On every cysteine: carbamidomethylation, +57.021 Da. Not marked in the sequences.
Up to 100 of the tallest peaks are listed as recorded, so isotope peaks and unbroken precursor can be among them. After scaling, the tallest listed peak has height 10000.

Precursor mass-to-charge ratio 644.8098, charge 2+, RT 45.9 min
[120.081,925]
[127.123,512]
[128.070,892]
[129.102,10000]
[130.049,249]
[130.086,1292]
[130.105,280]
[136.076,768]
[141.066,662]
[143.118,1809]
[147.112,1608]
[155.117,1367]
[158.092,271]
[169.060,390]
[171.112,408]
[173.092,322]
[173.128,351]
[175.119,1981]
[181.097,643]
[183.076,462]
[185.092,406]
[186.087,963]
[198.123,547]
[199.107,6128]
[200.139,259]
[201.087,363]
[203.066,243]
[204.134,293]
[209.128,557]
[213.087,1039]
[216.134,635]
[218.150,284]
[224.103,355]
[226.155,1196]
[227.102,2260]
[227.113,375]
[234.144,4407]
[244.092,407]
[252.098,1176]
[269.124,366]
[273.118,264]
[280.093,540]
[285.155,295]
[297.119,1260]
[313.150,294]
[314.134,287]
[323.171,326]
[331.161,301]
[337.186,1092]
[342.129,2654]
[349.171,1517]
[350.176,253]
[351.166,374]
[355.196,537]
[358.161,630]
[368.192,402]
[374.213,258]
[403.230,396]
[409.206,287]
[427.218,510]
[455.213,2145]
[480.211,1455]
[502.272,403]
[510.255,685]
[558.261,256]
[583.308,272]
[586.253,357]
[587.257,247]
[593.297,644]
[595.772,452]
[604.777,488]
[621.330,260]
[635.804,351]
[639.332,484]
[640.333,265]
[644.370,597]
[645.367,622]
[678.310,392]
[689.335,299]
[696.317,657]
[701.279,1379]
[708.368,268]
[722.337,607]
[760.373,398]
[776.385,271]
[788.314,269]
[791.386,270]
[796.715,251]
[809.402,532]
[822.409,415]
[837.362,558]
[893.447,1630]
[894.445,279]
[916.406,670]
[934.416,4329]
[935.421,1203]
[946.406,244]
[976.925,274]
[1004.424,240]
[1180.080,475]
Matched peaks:
- y1+, 147.112
- y2+, 234.144
- y3+, 349.171
- y4+, 480.211
- y5+, 593.297
- y6+, 722.337
- y7+, 837.362
- y8+, 934.416
- b2+, 227.102
- b3+, 355.196
- b6+, 696.317
- b7+, 809.402
- y1-H2O+, 129.102
- y1-NH3+, 130.086
- y2-H2O+, 216.134
- y3-H2O+, 331.161
- y8-H2O+, 916.406
- b3-H2O+, 337.186
- b6-H2O+, 678.310
- b7-H2O+, 791.386
- a1+, 128.070
- a2+, 199.107
- p-H2O++, 635.804
- int(PDE), 342.129
- int(DEL), 358.161
- int(PDEL), 455.213
- int(PDELM), 586.253
- int(PDELMD), 701.279
- y1-H2O+ iso1, 130.105
- y3+ iso1, 350.176
- int(PDELM) iso1, 587.257
- y8+ iso1, 935.421
Likeliest peptide: [+26.0157]-EAKPDELMDSK [85%]
Mods: an acetaldehyde adduct on the N-terminus; Monoisotopic mass: 1287.6017 Da; Precursor mass error: +2.6 ppm; Bonds covered: 9 of 10; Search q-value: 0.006; Protein match: Vesicle-associated membrane protein-associated protein A (VAPA, Q9P0L0); Location: 115-125; Protein's organism: Homo sapiens; Order not shown by the fragments: E1-A2

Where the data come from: The specimen is from Homo sapiens. The study characterises S656, a molecular glue degrader that drives CRL4-dependent degradation of cyclin K, found in a phenotypic screen of primary acute myeloid leukemia specimens. Whole-proteome mass spectrometry compared OCI-AML5 cells treated for 5 hours with 8 µM S656 or DMSO vehicle in biological triplicate. Sample conditions: strain: OCI-AML5; material: cells. Digestion of the proteins employed trypsin. Recorded with HCD fragmentation (instrument: Q Exactive HF).